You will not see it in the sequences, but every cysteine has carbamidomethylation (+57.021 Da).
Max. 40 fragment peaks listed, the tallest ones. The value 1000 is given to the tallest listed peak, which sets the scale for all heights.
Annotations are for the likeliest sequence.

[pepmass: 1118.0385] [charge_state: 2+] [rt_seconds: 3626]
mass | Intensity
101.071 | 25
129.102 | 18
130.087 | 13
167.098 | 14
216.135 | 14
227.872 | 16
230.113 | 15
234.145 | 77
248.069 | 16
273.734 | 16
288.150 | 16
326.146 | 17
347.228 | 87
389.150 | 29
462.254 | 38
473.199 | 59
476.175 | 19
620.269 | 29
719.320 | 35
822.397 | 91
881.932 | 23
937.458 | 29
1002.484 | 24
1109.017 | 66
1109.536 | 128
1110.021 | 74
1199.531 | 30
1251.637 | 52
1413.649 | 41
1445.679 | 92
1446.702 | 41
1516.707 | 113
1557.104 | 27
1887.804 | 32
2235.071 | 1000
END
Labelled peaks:
- y2 +SK, 234.145
- y3 +L, 347.228
- y4 +D, 462.254
- y7 +SCL, 822.397
- y11, 1251.637
- y13 +GH, 1445.679
- y16++ +FVA, 881.932
- b4, 473.199
- b5 +F, 620.269
- b11, 1199.531
- b13 +TI, 1413.649
- y1-H2O, 129.102
- y1-NH3, 130.087
- y2-H2O, 216.135
- y17-H2O++, 937.458
- b3-H2O, 326.146
- precursor-H2O++, 1109.017
- precursor-NH3++, 1109.536
- precursor, 2235.071
- internal-CLD, 389.150
- immonium Q, 101.071
Proposed peptide: NTQEFVAGHTNTISCLDLSK
Posterior probability: 90%
Other candidates: none found
Formula: C94H151N27O34S | Calculated monoisotopic mass: 2234.0637 Da | Error: -0.6 ppm | Share of listed intensity explained: 81% | Bond coverage: 9 of 19 | Stretches of unproven order: N1-E4, V6-A7, G8-H9, T10-N11, T12-I13, S14-L16, S19-K20

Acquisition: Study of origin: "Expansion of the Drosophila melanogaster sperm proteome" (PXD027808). The sample analysed here came from Drosophila melanogaster. Recorded for this sample: strain: w1118; material: sperm from seminal vesicles; time: 7 days old; medium: cornmeal medium. Digestion: trypsin. The mass spectrometer used for acquisition was Q Exactive.